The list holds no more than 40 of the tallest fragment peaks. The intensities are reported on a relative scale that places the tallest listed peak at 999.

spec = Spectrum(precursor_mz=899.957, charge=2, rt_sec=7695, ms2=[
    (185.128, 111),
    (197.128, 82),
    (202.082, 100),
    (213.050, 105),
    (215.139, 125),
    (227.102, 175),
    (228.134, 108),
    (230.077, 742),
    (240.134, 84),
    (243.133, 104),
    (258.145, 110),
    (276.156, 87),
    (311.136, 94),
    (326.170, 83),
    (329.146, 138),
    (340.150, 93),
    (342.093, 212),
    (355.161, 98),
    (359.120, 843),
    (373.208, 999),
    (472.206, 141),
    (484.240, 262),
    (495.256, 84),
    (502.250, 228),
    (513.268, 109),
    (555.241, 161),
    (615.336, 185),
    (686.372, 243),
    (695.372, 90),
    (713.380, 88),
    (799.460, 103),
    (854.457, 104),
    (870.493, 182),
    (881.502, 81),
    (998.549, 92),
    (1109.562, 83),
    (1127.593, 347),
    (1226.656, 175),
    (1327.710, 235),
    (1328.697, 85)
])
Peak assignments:
mz,ion
373.208,y3
359.120,b3
230.077,b2
1127.593,y10
484.240,y4-H2O
686.372,y6
1327.710,y12
502.250,y4
342.093,b3-NH3
615.336,y5
870.493,y8
227.102,internal EP
1226.656,y11
555.241,b5-H2O
472.206,b4
329.146,internal EQA
215.139,internal LT
185.128,internal AL
258.145,y2-H2O
213.050,b2-NH3
243.133,internal EL
799.460,y7
202.082,a2
311.136,internal EQA-H2O
998.549,y9
276.156,y2
197.128,internal LT-H2O
Possible peptides:
  NDELTVEQALALEPEK (0.99)
Chemical formula: C77H127N19O30
Calculated monoisotopic mass: 1797.8996 Da
Bonds covered: 13 of 15
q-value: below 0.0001
From protein: Para-aminobenzoate/anthranilate synthase glutamine amidotransferase (pabA, Q8KC61)
Location: 31-46
Taxon: Chlorobaculum tepidum

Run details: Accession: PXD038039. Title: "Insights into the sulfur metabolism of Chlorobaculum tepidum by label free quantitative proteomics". The sample was sourced from Chlorobaculum tepidum TLS. Sample details: material: whole cell lysate; time: 20 hours post incubation. The proteins were cleaved with trypsin. Fragmentation method: HCD.